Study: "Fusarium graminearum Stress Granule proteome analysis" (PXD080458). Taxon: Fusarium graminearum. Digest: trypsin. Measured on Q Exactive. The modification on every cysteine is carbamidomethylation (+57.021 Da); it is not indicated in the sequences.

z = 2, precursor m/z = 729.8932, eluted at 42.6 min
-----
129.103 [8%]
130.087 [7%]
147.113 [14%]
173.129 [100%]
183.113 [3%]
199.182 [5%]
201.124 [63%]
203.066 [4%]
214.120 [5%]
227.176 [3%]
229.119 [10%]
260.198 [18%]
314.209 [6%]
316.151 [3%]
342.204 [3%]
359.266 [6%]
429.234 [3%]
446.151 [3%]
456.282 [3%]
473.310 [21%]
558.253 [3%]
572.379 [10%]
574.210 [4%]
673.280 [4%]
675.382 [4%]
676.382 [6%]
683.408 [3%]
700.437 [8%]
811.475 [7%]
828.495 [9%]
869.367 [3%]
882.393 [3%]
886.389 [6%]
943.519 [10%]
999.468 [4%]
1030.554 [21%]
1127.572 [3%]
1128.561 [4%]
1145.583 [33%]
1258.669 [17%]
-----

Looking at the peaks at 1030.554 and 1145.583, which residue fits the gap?
Gap: 115.029 | Match: aspartate (D) | Residue mass: 115.027

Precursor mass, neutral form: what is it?
The neutral mass is 1457.772 Da, from (m/z − 1.00728) × 2.

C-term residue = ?
Lysine, written K.

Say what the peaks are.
[(129.10, "y1-H2O"), (130.09, "y1-NH3"), (147.11, "y1"), (173.13, "a2"), (183.11, "b2-H2O"), (199.18, "LL-CO internal"), (201.12, "b2"), (203.07, "DS internal"), (214.12, "VN internal"), (227.18, "LL internal"), (229.12, "LD internal"), (260.20, "y2"), (314.21, "b3"), (316.15, "LDS internal"), (342.20, "LLD internal"), (359.27, "y3"), (429.23, "b4"), (446.15, "DSDQ internal"), (456.28, "y4-NH3"), (473.31, "y4"), (572.38, "y5"), (683.41, "y6-NH3"), (700.44, "y6"), (811.48, "y7-NH3"), (828.50, "y7"), (943.52, "y8"), (1030.55, "y9"), (1127.57, "y10-H2O"), (1128.56, "y10-NH3"), (1145.58, "y10"), (1258.67, "y11")]

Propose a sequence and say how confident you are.
SLLDSDQQVNVLK
Certainty: almost certain, 99%